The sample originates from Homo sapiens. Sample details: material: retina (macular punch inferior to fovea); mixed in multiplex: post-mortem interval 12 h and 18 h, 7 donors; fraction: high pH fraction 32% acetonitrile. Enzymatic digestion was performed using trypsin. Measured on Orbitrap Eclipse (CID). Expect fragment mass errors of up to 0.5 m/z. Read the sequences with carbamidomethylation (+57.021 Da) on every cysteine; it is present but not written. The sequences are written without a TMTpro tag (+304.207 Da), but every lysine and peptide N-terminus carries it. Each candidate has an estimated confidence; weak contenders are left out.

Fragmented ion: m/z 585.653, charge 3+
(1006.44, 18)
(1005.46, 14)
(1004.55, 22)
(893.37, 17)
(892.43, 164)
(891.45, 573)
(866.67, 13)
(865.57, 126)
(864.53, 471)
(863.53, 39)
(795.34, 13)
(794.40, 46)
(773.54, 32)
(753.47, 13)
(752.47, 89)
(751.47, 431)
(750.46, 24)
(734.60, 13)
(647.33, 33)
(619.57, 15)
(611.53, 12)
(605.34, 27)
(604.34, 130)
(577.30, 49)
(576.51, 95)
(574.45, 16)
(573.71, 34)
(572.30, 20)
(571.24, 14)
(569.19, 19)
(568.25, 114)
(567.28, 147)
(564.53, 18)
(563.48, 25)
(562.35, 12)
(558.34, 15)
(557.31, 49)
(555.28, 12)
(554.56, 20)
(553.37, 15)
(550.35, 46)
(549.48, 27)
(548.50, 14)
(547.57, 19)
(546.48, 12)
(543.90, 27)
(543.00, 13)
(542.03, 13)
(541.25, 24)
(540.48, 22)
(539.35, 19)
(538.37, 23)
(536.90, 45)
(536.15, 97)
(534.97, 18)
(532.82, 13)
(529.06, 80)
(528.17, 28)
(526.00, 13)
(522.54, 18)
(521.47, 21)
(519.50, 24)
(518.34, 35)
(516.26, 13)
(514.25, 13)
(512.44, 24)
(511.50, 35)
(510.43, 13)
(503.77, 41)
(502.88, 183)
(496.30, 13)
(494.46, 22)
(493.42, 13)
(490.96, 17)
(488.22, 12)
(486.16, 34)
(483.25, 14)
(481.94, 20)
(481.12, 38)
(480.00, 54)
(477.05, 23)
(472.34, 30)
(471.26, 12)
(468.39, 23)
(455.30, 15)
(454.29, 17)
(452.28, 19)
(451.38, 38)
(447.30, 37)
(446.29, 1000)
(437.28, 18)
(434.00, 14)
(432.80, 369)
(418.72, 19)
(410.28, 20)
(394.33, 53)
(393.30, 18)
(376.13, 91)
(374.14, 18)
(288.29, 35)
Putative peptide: WLFLPFEDDLR
Match confidence: 0.99
Modified residues: only the fixed ones
Elemental formula: C79[13C]7H124N16[15N]2O21
Calculated mass: 1753.9364 Da
Explained intensity: 66%
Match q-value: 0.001
Protein match: Nucleoredoxin-like protein 1 (NXNL1, Q96CM4)
Position in protein: 98-108
Measured neutral mass: 1753.937 Da
Residues whose order the peaks leave open: W1-L2, L10-R11
Identified fragments: 446.29 [y7++] | 891.45 [y7+] | 864.53 [b4+] | 751.47 [b3+] | 432.80 [b4++] | 502.88 [y8++] | 892.43 [y7+ M+1] | 567.28 [y9-H2O++] | 604.34 [b2+] | 865.57 [b4+ M+1] | 576.51 [y9++] | 752.47 [b3+ M+1] | 794.40 [y6+] | 518.34 [y4+] | 288.29 [y2+] | 647.33 [y5+] | 605.34 [b2+ M+1] | 1004.55 [y8+] | 1005.46 [y8+ M+1] | 795.34 [y6+ M+1]